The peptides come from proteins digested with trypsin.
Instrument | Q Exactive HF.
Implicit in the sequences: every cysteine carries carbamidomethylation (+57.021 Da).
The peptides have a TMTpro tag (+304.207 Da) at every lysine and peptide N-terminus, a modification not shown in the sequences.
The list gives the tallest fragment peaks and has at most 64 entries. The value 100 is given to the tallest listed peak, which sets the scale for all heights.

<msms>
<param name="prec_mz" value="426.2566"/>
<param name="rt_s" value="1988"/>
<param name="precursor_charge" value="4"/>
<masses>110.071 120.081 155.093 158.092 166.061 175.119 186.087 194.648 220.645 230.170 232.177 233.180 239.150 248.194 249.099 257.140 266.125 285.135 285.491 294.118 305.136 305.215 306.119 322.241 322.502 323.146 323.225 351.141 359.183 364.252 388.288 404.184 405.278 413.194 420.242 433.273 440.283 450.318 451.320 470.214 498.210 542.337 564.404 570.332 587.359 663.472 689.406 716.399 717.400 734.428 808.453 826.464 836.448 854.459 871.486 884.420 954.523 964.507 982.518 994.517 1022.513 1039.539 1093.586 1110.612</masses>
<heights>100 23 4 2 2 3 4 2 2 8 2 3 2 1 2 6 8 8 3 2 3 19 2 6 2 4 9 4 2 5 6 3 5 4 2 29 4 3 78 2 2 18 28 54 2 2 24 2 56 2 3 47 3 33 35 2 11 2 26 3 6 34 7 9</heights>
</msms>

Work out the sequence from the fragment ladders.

The precursor ion (m/z 426.2566, charge 4+) has a neutral mass of 1700.997 Da.

The y series is read from the C-terminus and starts from water plus a proton (19.018):
y1 451.320: +432.302 = K(+304.21)
y2 564.404: +113.084 = L/I
y3 663.472: +99.068 = V
Subtracting the last y ion from MH+: 1038.53 = a gap that this step does not resolve

The b series is read from the N-terminus and starts from a proton (1.007):
b1 433.273: +432.266 = Q with the terminal +304.21
b2 570.332: +137.059 = H
b3 717.400: +147.068 = F
b4 854.459: +137.059 = H
b5 982.518: +128.059 = Q
b6 1039.539: +57.021 = G
Gap between the last b ion and the whole peptide (MH+, less water): 644.46 = a gap that this step does not resolve

The peptide matched here is QHFHQGVLK; its mass is calculated as 1700.997 Da. Caveat: nothing in these steps tells L from I.

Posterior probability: 99%
Fragment annotation: 451.320 = y1; 564.404 = y2; 663.472 = y3; 433.273 = b1; 570.332 = b2; 717.400 = b3; 854.459 = b4; 285.491 = b4(3+); 982.518 = b5; 1039.539 = b6; 836.448 = b4-H2O; 964.507 = b5-H2O; 1022.513 = b6-NH3; 405.278 = a1; 542.337 = a2; 689.406 = a3; 826.464 = a4; 954.523 = a5; 158.092 = int QG-CO; 186.087 = int QG; 257.140 = int HF-CO; 266.125 = int HQ; 285.135 = int HF; 323.146 = int HQG; 413.194 = int FHQ; 470.214 = int FHQG; 110.071 = immonium H; 120.081 = immonium F; 305.215 = cleaved tag